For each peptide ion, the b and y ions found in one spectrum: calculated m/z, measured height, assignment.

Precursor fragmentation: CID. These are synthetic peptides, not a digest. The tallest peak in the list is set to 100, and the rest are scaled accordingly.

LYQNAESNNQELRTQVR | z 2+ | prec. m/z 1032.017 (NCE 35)
402.2459 6 y3
405.2133 3 b3
503.2936 24 y4
519.2562 4 b4
572.3151 9 y9²⁺
590.2933 9 b5
629.3365 6 y10²⁺
672.8525 100 y11²⁺
719.3359 6 b6
737.3738 7 y12²⁺
772.4788 55 y6
806.3679 3 b7
829.9139 18 y14²⁺
831.3975 6 b14²⁺
893.9432 13 y15²⁺
895.4268 3 b15²⁺
901.5214 4 y7
920.4108 7 b8
944.9610 4 b16²⁺
975.4749 7 y16²⁺
1143.6229 3 y9
1257.6658 4 y10
1291.5549 9 b11
1344.6979 7 y11
1404.6390 1 b12
1560.7401 12 b13
1661.7878 4 b14
1789.8463 4 b15
1888.9148 24 b16

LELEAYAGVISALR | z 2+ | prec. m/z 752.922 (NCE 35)
243.1339 12 b2
288.2030 5 y2
356.2180 6 b3
359.2401 28 y3
446.2722 61 y4
475.2769 2 y9²⁺
485.2606 9 b4
556.2977 19 b5
559.3562 51 y5
575.3168 2 y11²⁺
631.8588 34 y12²⁺
658.4246 20 y6
696.3801 7 y13²⁺
715.4461 100 y7
719.3610 37 b6
786.4832 67 y8
790.3981 44 b7
847.4196 12 b8
946.4880 34 b9
949.5466 60 y9
1020.5837 32 y10
1059.5721 40 b10
1146.6041 20 b11
1149.6262 16 y11
1217.6412 7 b12
1262.7103 11 y12
1330.7253 9 b13

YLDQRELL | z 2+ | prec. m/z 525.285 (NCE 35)
245.1860 6 y2
277.1547 30 b2
338.6743 2 b5²⁺
387.2112 1 y6²⁺
392.1816 10 b3
403.1956 11 b6²⁺
443.7533 2 y7²⁺
459.7376 71 b7²⁺
530.3297 4 y4
658.3882 15 y5
676.3413 5 b5
773.4152 100 y6
805.3839 22 b6
886.4993 5 y7
918.4680 22 b7

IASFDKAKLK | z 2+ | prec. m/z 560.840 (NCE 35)
185.1284 9 b2
260.1969 10 y2
272.1605 5 b3
294.2156 1 y5²⁺
388.2918 3 y3
419.2289 2 b4
425.2633 5 y7²⁺
431.2451 2 b8²⁺
459.3289 8 y4
468.7793 100 y8²⁺
487.7871 7 b9²⁺
504.2979 62 y9²⁺
534.2559 24 b5
587.4239 26 y5
662.3508 5 b6
702.4509 24 y6
733.3879 12 b7
849.5193 13 y7
861.4828 23 b8
936.5513 43 y8
974.5670 35 b9
1007.5884 5 y9

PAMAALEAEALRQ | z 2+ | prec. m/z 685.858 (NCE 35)
300.1376 2 b3
303.1775 4 y2
371.1747 4 b4
416.2616 5 y3
442.2119 9 b5
487.2987 9 y4
555.2960 11 b6
612.8239 100 b12²⁺
616.3413 8 y5
637.3321 2 y12²⁺
755.3756 5 b8
816.4210 16 y7
884.4182 6 b9
929.5051 14 y8
955.4553 6 b10
1000.5422 9 y9
1068.5394 7 b11
1071.5793 5 y10
1202.6198 5 y11
1224.6405 9 b12

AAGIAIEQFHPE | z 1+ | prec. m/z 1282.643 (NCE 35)
529.2405 2 y4
626.3508 1 b7
657.2991 3 y5
754.4094 3 b8
786.3417 3 y6
899.4258 2 y7
901.4778 10 b9
970.4629 3 y8
1038.5367 100 b10
1135.5895 5 b11
1140.5684 6 y10

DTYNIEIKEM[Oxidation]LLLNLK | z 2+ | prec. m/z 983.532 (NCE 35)
374.2398 25 y3
380.1452 15 b3
487.3239 40 y4
494.1881 20 b4
495.2886 5 y8²⁺
600.4079 25 y5
607.2722 25 b5
680.3994 10 y11²⁺
683.8316 10 b11²⁺
713.4920 20 y6
736.3148 35 b6
740.3736 10 b12²⁺
793.9630 20 y13²⁺
796.9156 25 b13²⁺
849.3989 25 b7
853.9371 15 b14²⁺
860.5274 30 y7
875.4946 15 y14²⁺
910.4791 50 b15²⁺
926.0184 100 y15²⁺
989.5700 15 y8
1106.5364 15 b9
1117.6649 65 y9
1230.7490 55 y10
1253.5718 10 b10
1359.7916 75 y11
1366.6559 10 b11
1472.8756 10 y12
1479.7400 20 b12
1586.9186 5 y13
1592.8240 25 b13
1706.8669 10 b14
1819.9510 5 b15

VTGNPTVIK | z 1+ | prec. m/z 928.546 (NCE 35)
359.2653 6 y3
372.1878 12 b4
460.3130 1 y4
469.2405 6 b5
557.3657 100 y5
570.2882 29 b6
669.3566 69 b7
671.4086 10 y6
728.4301 42 y7
782.4407 78 b8
829.4778 11 y8